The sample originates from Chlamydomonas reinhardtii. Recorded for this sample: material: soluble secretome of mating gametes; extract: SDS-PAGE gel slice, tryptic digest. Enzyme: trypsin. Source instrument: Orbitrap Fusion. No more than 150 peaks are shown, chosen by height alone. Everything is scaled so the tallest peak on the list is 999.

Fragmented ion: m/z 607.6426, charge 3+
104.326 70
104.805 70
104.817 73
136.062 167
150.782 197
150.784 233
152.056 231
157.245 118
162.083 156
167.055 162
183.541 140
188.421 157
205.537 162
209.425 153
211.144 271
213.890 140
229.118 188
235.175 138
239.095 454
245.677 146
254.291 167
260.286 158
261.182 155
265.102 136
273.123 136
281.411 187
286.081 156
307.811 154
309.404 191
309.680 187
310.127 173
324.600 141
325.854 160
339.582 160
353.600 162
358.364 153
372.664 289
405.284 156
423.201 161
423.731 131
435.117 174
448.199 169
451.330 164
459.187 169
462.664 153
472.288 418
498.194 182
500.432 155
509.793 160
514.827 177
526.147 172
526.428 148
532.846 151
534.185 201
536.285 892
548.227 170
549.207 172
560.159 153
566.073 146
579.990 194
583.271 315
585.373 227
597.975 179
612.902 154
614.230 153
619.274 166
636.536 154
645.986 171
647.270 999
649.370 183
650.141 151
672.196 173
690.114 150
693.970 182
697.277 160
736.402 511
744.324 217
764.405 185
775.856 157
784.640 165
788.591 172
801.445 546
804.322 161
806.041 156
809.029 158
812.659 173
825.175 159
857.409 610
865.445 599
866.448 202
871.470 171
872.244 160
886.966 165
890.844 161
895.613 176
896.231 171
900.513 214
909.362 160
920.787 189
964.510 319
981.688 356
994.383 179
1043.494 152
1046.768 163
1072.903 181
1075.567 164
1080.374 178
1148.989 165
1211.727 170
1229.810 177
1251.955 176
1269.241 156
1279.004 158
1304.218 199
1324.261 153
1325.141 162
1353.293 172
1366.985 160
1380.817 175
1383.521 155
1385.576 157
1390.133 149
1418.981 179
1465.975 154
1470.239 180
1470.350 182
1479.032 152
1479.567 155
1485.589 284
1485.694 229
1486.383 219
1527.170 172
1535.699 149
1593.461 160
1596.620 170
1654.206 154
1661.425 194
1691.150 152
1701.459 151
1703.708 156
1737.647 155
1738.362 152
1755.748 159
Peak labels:
m/z 423.201: y3 +M[+15.9949]TR
m/z 536.285: y4 +L
m/z 649.370: y5 +L
m/z 736.402: y6 +S
m/z 865.445: y7 +E
m/z 964.510: y8 +V
m/z 435.117: b4
m/z 534.185: b5 +V
m/z 647.270: b6 +L
m/z 744.324: b7 +P
m/z 857.409: b8 +L
m/z 472.288: y4-CH4SO
m/z 585.373: y5-CH4SO
m/z 801.445: y7-CH4SO
m/z 900.513: y8-CH4SO
m/z 583.271: b6-CH4SO
m/z 619.274: a6
m/z 866.448: y7 isotope
Ranked matches:
1) M[+15.9949]GDDVLPLVESLLM[+15.9949]TR (firm)
Modified residues: oxidation on M1 and oxidation on M14
Monoisotopic mass: 1819.9060 Da
Bonds covered: 10 of 15
From protein: TOG domain-containing protein (CHLRE_14g633750v5, A0A2K3CZ10)
Protein's organism: Chlamydomonas reinhardtii
Observed mass: 1819.906 Da
Order taken from the database: M1-D4, M14-R16